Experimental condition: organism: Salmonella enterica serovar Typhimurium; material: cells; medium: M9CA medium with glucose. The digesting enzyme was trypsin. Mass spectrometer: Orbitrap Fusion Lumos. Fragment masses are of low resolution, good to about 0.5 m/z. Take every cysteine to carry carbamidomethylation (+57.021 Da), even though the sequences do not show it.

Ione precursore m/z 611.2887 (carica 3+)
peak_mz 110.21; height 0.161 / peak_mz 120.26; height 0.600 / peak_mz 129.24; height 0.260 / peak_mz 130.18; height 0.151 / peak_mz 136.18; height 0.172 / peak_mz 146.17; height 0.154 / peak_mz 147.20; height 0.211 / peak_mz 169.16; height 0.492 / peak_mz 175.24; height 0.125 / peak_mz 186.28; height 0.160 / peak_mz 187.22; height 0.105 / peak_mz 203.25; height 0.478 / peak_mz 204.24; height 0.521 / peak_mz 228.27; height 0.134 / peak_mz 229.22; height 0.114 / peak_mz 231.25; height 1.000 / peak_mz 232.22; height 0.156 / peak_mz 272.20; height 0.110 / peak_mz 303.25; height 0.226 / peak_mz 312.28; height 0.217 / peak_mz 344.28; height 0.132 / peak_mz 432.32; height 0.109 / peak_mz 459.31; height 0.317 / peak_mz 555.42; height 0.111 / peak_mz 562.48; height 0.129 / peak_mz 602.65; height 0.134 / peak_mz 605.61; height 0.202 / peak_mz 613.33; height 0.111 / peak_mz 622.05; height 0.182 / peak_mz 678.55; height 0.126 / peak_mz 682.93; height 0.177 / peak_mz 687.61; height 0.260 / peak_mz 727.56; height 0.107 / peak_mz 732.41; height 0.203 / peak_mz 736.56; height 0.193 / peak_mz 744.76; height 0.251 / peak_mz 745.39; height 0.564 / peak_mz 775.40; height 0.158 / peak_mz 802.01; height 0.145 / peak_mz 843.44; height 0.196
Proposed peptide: [Delta:H(2)C(2)]-FGIDMNTDHTLEEVGK - 90%
Modifications: an acetaldehyde adduct on the N-terminus; Monoisotopic mass: 1830.8458 Da; Share of listed intensity explained: 54%; Bond coverage: 9 of 15; Neutral mass: 1830.844 Da
What each peak is:
ion	m/z
H immonium	110.21
F immonium	120.26
a1	146.17
y1	147.20
a2	203.25
y2	204.24
b2	231.25
y3	303.25
b3	344.28
y4	432.32
b4	459.31
p-H2O+++	605.61
y11++	622.05
y12-H2O++	678.55
y12++	687.61
y7	775.40
b15++	843.44